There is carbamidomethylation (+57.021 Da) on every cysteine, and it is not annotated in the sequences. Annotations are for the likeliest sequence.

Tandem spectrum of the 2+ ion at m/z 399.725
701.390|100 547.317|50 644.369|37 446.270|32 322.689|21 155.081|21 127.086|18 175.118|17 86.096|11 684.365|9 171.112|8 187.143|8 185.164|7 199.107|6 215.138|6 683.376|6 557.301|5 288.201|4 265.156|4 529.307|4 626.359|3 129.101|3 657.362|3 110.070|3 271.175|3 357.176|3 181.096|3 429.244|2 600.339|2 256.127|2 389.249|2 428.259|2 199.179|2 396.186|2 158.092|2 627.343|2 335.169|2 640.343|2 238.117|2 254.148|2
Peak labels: 175.12 = y1+ +R; 288.20 = y2+ +I; 389.25 = y3+ +T; 446.27 = y4+ +G; 547.32 = y5+ +T; 644.37 = y6+ +P; 322.69 = y6++; 701.39 = y7+ +G; 155.08 = b2+ +PG; 158.09 = y1-NH3+; 271.18 = y2-NH3+; 428.26 = y4-H2O+; 429.24 = y4-NH3+; 529.31 = y5-H2O+; 265.16 = y5-H2O++; 626.36 = y6-H2O+; 627.34 = y6-NH3+; 683.38 = y7-H2O+; 684.37 = y7-NH3+; 335.17 = b4-H2O+; 127.09 = a2+; 171.11 = PT-CO internal; 181.10 = PT-H2O internal; 187.14 = TI-CO internal; 199.11 = PT internal; 215.14 = TI internal; 238.12 = GPT-H2O internal; 256.13 = GPT internal; 357.18 = PTGT internal; 86.10 = imm. L/I
Ranked matches: {"PGPTGTIR": "99%"}
Modified residues: none | Formula: C34H59N11O11 | Matched intensity: 93% | Backbone bonds with an ion: 7 of 7 | Protein match: GldM (gldM, A5FIT0) | Residues: 408-415 | Taxon: Flavobacterium johnsoniae | Measured neutral mass: 797.435 Da | Specificity: one end was not made by the enzyme

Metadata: Organism of origin: Flavobacterium johnsoniae UW101. Recorded for this sample: strain: UW101; material: soluble fraction; extract: SDS-PAGE gel bands, trypsin digest. The proteins were cleaved with trypsin. Data were collected on Orbitrap Fusion Lumos.